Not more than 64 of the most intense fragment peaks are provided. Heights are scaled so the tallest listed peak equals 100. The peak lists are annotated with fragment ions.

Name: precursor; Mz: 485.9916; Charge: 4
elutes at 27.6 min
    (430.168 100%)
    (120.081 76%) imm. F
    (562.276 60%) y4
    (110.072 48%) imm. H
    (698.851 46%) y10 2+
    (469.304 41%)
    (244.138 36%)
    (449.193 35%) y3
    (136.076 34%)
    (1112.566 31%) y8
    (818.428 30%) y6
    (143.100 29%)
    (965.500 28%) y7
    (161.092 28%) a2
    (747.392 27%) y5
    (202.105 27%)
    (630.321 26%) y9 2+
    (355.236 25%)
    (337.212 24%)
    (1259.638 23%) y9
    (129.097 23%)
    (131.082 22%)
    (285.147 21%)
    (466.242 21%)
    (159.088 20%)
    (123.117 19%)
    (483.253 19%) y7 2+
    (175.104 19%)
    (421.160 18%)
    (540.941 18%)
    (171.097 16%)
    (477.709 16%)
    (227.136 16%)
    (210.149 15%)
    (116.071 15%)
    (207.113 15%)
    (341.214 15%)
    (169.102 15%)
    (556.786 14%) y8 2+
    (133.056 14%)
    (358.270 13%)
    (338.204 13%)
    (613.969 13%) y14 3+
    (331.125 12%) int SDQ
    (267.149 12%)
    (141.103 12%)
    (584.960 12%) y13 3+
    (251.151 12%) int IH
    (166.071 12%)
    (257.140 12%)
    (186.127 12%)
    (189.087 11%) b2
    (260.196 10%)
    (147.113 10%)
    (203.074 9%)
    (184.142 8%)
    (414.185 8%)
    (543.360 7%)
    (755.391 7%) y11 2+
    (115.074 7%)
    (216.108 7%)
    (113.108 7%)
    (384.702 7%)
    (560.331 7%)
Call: TSDQIHFFFAK[Carbamidomethyl]LNC[Carbamidomethyl]R 90%
Formula: C87H129N25O24S; Monoisotopic mass: 1939.9363 Da; Mass error: +0.5 ppm; Explained intensity: 41%; Stretches of unproven order: D3-Q4, N13-R15

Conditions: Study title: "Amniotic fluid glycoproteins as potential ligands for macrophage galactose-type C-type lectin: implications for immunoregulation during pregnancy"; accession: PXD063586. Sample from Homo sapiens. Recorded for this sample: material: amniotic fluid. Proteins were proteolysed with trypsin. The data come from Orbitrap Exploris 480.